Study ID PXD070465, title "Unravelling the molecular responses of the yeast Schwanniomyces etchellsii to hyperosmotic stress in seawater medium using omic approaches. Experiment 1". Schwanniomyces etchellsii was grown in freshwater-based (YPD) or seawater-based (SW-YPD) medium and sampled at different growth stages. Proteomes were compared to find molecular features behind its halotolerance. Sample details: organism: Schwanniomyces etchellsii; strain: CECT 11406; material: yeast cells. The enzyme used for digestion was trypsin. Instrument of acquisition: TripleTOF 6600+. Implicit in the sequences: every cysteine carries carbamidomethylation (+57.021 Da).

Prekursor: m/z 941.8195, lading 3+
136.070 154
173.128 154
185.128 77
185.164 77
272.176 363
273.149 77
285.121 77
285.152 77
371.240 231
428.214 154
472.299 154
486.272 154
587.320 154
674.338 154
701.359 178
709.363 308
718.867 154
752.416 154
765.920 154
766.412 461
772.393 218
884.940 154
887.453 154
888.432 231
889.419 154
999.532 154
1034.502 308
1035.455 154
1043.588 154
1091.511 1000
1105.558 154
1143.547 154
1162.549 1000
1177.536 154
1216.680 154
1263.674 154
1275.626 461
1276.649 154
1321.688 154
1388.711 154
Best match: YTQSGGVRPFGIATLIAGFDANDTVPR
How sure: good
PTMs: none | Chemical formula: C126H195N35O39 | Calculated monoisotopic mass: 2822.4351 Da | Precursor mass error: +0.5 ppm | Share of listed intensity explained: 63% | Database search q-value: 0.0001 | Neutral mass: 2822.437 Da
Peak annotations:
272.176 → y2+
371.240 → y3+
587.320 → y5+
701.359 → y6+
772.393 → y7+
1034.502 → y9+
1091.511 → y10+
1162.549 → y11+
1275.626 → y12+
1388.711 → y13+
1276.649 → b25++
285.152 → y5-H2O++
1321.688 → y26-H2O++
709.363 → b14-H2O++
765.920 → b15-H2O++
766.412 → b15-NH3++
185.128 → internal IA
486.272 → internal PFGIA